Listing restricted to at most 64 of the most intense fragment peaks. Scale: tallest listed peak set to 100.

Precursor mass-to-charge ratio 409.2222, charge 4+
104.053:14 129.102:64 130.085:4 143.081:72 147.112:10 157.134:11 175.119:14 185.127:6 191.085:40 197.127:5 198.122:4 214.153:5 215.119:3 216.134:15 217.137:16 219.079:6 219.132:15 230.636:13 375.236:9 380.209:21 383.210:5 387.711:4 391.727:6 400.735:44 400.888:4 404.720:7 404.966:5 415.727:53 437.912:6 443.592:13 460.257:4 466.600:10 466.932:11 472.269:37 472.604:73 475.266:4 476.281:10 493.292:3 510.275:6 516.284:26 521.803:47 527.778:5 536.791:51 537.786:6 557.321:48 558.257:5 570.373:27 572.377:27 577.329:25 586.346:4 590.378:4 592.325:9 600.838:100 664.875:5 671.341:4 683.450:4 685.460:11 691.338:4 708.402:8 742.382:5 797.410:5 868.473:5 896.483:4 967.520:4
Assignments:
104.053  M immonium
143.081  internal AA
157.134  internal LA-CO
175.119  y(1)+
185.127  internal LA
191.085  a(2)+
198.122  internal SK-H2O
216.134  internal SK
219.079  b(2)+
230.636  y(3)++
380.209  y(6)++
404.720  precursor-H2O++++
404.966  precursor-NH3++++
415.727  y(7)++
443.592  y(11)+++
460.257  y(3)+
472.269  y(8)++
472.604  y(12)+++
475.266  internal MSKK
516.284  y(13)+++
536.791  y(9)++
558.257  y(4)-NH3+
592.325  y(10)-NH3++
600.838  y(10)++
671.341  y(5)-NH3+
691.338  b(6)+
708.402  y(12)++
742.382  y(6)-NH3+
Interpretation: SMSKKELAALDRER (confidence 0.99)
Modified residues: none; Elemental formula: C67H120N22O23S; Calculated monoisotopic mass: 1632.8617 Da; Error: -1.2 ppm; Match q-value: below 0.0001; Neutral mass: 1632.860 Da; Order not shown by the fragments: A9-D11, R12-E13

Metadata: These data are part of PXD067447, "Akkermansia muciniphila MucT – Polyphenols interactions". The sample was taken from Akkermansia muciniphila ATCC BAA-835. Recorded for this sample: strain: MucT (ATCC BAA-835); material: cells; medium: basal medium; treatment: vehicle control; time: 12 h. Protease used: trypsin. Fragmentation: HCD; instrument: Orbitrap Exploris 480.